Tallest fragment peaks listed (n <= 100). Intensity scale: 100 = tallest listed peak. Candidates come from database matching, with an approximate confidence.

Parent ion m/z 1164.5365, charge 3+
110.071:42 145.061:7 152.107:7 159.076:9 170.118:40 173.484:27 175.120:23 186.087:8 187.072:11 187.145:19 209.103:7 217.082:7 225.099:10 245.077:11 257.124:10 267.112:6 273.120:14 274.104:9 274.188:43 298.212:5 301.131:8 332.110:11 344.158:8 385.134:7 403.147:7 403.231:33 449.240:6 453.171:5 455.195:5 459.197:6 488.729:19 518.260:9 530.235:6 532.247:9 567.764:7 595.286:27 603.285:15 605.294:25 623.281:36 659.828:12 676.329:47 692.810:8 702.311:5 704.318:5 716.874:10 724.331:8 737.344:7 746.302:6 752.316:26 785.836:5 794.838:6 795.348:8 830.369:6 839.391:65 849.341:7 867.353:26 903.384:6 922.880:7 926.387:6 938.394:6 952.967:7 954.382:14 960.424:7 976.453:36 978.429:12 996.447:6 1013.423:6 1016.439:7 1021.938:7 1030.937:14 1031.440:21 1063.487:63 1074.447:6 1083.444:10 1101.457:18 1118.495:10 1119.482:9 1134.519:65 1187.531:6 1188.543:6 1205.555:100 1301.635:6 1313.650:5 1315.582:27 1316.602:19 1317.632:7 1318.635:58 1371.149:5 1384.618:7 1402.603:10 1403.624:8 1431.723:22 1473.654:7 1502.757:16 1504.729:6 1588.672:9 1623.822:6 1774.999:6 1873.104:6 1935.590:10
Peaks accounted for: 175.120 y1 +R; 274.188 y2 +V; 403.231 y3 +E; 518.260 y4 +D; 605.294 y5 +S; 676.329 y6 +A; 839.391 y7 +Y; 976.453 y8 +H; 488.729 y8 2+; 1063.487 y9 +S; 532.247 y9 2+; 1134.519 y10 +A; 567.764 y10 2+; 1205.555 y11 +A; 603.285 y11 2+; 1318.635 y12 +L; 659.828 y12 2+; 1431.723 y13 +L; 1502.757 y14 +A; 187.072 b2 +GE; 623.281 b6; 752.316 b7 +E; 867.353 b8 +D; 954.382 b9 +S; 1101.457 b10 +F; 1315.582 b11 +K[hydroxyisobutyryl]; 1402.603 b12 +S; 1473.654 b13 +A; 1588.672 b14 +D; 794.838 b14 2+; 1030.937 b19 2+; 1187.531 y11-H2O; 1188.543 y11-NH3; 1301.635 y12-NH3; 849.341 b8-H2O; 1083.444 b10-H2O; 1384.618 b12-H2O; 692.810 b12-H2O 2+; 785.836 b14-H2O 2+; 922.880 b17-NH3 2+; 1021.938 b19-H2O 2+; 159.076 a2; 595.286 a6; 724.331 a7; 926.387 a9; 145.061 internal SG; 186.087 internal GQ; 209.103 internal AH; 217.082 internal ES; 225.099 internal SH; 245.077 internal ED; 257.124 internal GQA; 273.120 internal SGQ; 274.104 internal SAD; 298.212 internal ALL; 301.131 internal HY; 332.110 internal EDS; 344.158 internal SGQA; 403.147 internal SADE; 449.240 internal SFK[hydroxyisobutyryl]; 453.171 internal DAHE; 459.197 internal ASHY; 110.071 immonium H; 1031.440 b19 2+ 13C
Ranking:
  GEIDAHEDSFK[hydroxyisobutyryl]SADESGQALLAASHYASDEVR: 0.90
Modifications: hydroxyisobutyrylation on K11
Chemical formula: C147H223N41O58
Monoisotopic mass: 3490.5761 Da
Precursor error: +3.3 ppm
Cleavages seen: 24 of 31
Source protein: Spectrin alpha chain, non-erythrocytic 1 (Sptan1, P16546)
Position in protein: 408-439
Taxon: Mus musculus
Neutral mass: 3490.588 Da
Order taken from the database: G1-E2, I3-H6, E15-Q18

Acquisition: The specimen is from Mus musculus. Proteins were digested with trypsin. Spectra from Q Exactive Plus, fragmentation method HCD.